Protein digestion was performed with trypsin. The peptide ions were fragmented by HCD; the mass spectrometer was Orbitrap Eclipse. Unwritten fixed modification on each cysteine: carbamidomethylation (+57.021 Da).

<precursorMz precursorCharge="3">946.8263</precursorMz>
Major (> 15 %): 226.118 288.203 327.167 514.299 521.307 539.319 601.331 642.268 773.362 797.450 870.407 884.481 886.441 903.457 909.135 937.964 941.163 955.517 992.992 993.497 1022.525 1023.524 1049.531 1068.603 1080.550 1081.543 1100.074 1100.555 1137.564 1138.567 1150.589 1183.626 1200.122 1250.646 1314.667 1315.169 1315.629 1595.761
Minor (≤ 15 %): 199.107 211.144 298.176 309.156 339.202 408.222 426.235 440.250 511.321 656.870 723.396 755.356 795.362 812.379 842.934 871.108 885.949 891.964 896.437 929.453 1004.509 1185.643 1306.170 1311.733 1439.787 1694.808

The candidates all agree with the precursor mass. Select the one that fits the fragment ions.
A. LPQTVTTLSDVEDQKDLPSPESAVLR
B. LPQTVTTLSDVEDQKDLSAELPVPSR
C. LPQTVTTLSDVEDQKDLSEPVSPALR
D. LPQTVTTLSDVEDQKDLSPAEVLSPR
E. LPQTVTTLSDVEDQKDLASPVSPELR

Final answer: E, LPQTVTTLSDVEDQKDLASPVSPELR.

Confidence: 99%
Interpreted peaks: 288.203 -> y(2); 514.299 -> y(4); 601.331 -> y(5); 797.450 -> y(7); 884.481 -> y(8); 955.517 -> y(9); 1068.603 -> y(10); 1183.626 -> y(11); 1311.733 -> y(12); 1439.787 -> y(13); 891.964 -> y(16)^2; 992.992 -> y(18)^2; 1049.531 -> y(19)^2; 1100.074 -> y(20)^2; 1150.589 -> y(21)^2; 1200.122 -> y(22)^2; 1250.646 -> y(23)^2; 1314.667 -> y(24)^2; 909.135 -> y(25)^3; 211.144 -> b(2); 339.202 -> b(3); 440.250 -> b(4); 539.319 -> b(5); 885.949 -> b(16)^2; 1306.170 -> y(24)-NH3^2; 521.307 -> b(5)-H2O; 723.396 -> b(7)-H2O; 511.321 -> a(5); 941.163 -> parent-NH3^3; 226.118 -> PQ internal; 309.156 -> PQT-H2O internal; 327.167 -> PQT internal; 426.235 -> PQTV internal; 993.497 -> y(18)^2 iso1; 1315.169 -> y(24)^2 iso1